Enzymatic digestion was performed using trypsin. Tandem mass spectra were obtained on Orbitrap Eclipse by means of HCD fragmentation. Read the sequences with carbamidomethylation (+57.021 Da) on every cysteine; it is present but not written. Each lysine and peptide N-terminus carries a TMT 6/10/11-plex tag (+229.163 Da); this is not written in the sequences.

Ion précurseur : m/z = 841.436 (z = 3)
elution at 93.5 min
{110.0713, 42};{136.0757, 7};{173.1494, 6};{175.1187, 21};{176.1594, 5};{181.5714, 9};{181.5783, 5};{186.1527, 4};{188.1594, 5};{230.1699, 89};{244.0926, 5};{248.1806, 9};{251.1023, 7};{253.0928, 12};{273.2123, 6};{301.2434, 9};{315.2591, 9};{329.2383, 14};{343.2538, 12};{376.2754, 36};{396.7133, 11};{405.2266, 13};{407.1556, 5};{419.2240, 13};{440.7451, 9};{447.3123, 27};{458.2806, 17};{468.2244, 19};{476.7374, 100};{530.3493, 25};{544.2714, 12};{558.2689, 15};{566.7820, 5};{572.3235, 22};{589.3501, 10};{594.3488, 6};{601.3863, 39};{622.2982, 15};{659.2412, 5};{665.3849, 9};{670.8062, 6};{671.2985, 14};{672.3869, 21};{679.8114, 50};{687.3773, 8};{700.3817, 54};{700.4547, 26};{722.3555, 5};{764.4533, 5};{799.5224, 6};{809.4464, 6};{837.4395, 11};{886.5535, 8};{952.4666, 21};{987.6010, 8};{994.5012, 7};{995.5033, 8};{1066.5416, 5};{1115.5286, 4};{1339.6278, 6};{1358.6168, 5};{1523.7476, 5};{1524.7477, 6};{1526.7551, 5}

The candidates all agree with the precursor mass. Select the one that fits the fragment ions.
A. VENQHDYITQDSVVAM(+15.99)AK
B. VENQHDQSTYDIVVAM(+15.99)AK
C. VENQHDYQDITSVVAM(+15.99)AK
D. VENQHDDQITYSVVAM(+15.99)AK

Final answer: C, VENQHDYQDITSVVAM(+15.99)AK. Matched b and y ions stand at 15 for A, 13 for B, 18 for C and 13 for D.

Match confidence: 0.99
Peak annotations: 110.0713 imm. H, 136.0757 imm. Y, 230.1699 whole tag, 244.0926 internal-EN, 253.0928 internal-HD, 301.2434 a1, 329.2383 b1, 376.2754 y1, 407.1556 internal-DYQ, 419.2240 b5^2+, 447.3123 y2, 458.2806 b2, 468.2244 b6-NH3^2+, 476.7374 b6^2+, 530.3493 y3-CH4SO, 558.2689 b7^2+, 572.3235 b3, 594.3488 y3, 601.3863 y4-CH4SO, 622.2982 b8^2+, 665.3849 y4, 670.8062 b9-H2O^2+, 671.2985 b9-NH3^2+, 672.3869 a4, 679.8114 b9^2+, 700.3817 b4, 700.4547 y5-CH4SO, 764.4533 y5, 799.5224 y6-CH4SO, 809.4464 a5, 837.4395 b5, 886.5535 y7-CH4SO, 952.4666 b6, 987.6010 y8-CH4SO, 1115.5286 b7, 1358.6168 b9